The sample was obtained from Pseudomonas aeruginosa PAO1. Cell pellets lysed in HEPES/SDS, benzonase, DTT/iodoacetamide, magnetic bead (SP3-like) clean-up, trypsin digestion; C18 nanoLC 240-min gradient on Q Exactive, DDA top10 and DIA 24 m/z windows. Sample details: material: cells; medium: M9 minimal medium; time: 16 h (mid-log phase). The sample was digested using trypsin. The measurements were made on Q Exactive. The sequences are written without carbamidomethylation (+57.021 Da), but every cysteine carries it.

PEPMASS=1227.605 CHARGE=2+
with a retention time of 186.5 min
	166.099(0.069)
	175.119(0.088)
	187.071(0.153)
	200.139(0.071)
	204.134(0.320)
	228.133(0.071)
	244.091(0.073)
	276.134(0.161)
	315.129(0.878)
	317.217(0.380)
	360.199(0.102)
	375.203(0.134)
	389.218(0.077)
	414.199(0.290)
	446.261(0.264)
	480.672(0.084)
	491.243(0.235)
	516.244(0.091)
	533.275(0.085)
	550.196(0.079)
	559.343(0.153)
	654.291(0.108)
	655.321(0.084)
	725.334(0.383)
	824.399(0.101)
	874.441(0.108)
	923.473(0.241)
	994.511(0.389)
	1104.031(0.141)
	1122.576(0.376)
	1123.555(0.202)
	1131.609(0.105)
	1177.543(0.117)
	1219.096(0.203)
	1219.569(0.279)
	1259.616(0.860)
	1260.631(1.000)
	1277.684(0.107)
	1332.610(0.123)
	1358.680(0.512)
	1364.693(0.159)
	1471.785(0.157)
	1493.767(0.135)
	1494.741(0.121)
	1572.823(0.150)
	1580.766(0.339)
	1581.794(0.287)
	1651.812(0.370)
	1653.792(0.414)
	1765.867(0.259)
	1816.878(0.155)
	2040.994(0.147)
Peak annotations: y1 175.119 | int(GGE) 244.091 | y4 360.199 | y5 491.243 | y6 654.291 | y7 725.334 | y8 824.399 | y9 923.473 | y10 994.511 | y11 1122.576 | b11-H2O 1177.543 | p-NH3++ 1219.096 | y12 1259.616 | b12 1332.610 | y13 1358.680 | y14 1471.785 | y15 1572.823
Peptide: TFGGEFNETLVHQAVVAYMAGGR 90%
Modified residues: none
Calculated monoisotopic mass: 2453.1798 Da
Explained intensity: 35%
Backbone bonds with an ion: 13 of 22
Observed mass: 2453.195 Da
Residues whose order the peaks leave open: T1-E8, A20-G22
Apparently also in the isolation window: GEQVFQIASESFTNENLLELGK/2 at m/z 1227.11, with b2 187.071 | y2 204.134 | b3 315.129 | y3 317.217 | b4 414.199 | y4 446.261 | y5 559.343 | y12 1364.693 | y14 1580.766 | y15 1651.812